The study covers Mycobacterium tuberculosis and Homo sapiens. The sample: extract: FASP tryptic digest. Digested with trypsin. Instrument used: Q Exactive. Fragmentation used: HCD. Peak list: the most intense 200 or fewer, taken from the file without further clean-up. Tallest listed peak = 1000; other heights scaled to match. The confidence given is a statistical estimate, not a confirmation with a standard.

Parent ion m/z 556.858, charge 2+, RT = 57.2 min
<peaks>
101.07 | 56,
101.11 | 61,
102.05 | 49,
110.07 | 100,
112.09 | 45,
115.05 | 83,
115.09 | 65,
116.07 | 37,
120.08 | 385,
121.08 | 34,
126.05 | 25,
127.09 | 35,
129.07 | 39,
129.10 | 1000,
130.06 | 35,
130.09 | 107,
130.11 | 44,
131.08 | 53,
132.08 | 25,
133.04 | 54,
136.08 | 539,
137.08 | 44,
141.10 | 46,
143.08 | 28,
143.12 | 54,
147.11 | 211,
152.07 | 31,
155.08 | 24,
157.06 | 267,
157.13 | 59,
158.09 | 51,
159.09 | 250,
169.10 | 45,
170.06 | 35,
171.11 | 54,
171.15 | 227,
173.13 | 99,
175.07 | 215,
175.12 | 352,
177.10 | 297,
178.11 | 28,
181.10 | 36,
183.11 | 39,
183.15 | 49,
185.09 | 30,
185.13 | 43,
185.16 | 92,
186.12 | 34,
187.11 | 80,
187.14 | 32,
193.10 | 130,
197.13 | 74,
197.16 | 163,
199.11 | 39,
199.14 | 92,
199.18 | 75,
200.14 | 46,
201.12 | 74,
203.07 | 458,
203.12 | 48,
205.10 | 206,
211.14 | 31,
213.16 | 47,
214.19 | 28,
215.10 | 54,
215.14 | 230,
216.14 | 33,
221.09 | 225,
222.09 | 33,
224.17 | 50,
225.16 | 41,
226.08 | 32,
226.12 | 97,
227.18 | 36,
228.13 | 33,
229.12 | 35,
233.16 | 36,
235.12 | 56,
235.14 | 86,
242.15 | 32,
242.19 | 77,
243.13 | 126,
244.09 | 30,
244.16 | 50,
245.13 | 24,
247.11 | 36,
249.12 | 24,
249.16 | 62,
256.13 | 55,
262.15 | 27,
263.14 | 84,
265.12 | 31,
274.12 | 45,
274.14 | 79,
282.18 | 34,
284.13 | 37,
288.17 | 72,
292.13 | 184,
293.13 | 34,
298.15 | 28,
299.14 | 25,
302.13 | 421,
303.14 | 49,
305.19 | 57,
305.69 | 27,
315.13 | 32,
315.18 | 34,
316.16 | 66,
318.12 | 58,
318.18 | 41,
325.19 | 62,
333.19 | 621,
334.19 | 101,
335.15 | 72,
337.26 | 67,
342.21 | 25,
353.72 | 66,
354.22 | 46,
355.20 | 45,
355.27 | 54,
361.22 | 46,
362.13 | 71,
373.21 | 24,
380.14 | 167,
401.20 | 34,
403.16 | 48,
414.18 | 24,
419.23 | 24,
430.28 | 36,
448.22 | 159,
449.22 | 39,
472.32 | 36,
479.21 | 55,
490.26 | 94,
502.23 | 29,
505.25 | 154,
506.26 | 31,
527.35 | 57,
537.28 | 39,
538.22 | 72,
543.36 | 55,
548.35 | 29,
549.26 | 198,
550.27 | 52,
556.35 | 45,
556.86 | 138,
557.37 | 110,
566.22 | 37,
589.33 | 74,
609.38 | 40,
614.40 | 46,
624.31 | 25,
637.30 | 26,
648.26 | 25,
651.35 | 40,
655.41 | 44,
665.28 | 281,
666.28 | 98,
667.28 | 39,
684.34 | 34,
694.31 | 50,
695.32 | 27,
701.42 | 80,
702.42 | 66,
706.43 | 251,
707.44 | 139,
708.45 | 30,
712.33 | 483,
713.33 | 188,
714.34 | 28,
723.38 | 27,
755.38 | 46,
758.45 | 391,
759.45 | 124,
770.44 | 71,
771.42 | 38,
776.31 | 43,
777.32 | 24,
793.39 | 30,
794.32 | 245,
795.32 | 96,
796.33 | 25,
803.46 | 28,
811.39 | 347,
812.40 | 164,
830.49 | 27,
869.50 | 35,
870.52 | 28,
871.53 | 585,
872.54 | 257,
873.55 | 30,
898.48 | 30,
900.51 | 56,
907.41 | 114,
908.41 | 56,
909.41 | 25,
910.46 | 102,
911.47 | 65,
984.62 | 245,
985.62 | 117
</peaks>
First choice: KLLGSALALAR 90%
Bond coverage: 8 of 10 | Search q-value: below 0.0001 | Source protein: NADPH oxidase 2 (CYBB, P04839) | Residues: 44-54 | Precursor neutral mass: 1111.701 Da
Labelled peaks: y1 = 175.12, y4 = 430.28, y5 = 543.36, y6 = 614.40, y7 = 701.42, y8 = 758.45, y9 = 871.53, y10 = 984.62, b2 = 242.19, b3 = 355.27, y1-17 = 158.09, y3-17 = 342.21, b2-18 = 224.17, b2-17 = 225.16, b3-18 = 337.26, a1 = 101.11, a2 = 214.19, prec(2+) = 556.86, R-17 immonium = 112.09, prec(2+) 13C = 557.37, y8 13C = 759.45, y9 13C = 872.54, y9 13C2 = 873.55, y10 13C = 985.62
Likely also present: SDVVYTDWK/2 at m/z 556.76, with y1 = 147.11, b2 = 203.07, b3 = 302.13, y2 = 333.19, b4 = 401.20, y3 = 448.22, y4 = 549.26, y5 = 712.33, y6 = 811.39, y7 = 910.46